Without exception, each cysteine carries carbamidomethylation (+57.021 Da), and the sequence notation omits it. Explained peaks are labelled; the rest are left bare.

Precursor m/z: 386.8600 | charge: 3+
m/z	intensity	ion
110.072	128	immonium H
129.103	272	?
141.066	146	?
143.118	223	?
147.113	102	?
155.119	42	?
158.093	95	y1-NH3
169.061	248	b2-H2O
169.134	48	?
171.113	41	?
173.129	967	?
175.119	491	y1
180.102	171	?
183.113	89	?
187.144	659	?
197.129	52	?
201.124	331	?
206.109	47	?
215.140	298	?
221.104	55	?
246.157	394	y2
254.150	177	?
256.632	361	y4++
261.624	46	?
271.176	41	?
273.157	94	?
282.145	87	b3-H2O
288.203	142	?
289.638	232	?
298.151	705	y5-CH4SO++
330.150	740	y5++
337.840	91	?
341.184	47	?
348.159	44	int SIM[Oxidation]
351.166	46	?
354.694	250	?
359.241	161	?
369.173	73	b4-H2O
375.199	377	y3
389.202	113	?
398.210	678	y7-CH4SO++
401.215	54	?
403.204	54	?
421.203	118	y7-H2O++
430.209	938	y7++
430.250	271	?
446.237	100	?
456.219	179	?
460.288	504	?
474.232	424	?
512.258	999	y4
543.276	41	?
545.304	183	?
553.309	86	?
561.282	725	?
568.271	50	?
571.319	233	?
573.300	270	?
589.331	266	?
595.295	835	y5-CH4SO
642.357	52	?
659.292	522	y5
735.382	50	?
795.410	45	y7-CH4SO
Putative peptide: EGLSIM[Oxidation]HEAR, very strong
Modified residues: oxidation on M6
Theoretical neutral mass: 1157.5499 Da
Precursor error: +7.1 ppm
Organism: Homo sapiens
Residues the ladder does not order: E1-L3, S4-I5

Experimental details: The sample was taken from Homo sapiens. Proteins were proteolysed with trypsin. Ions fragmented via HCD.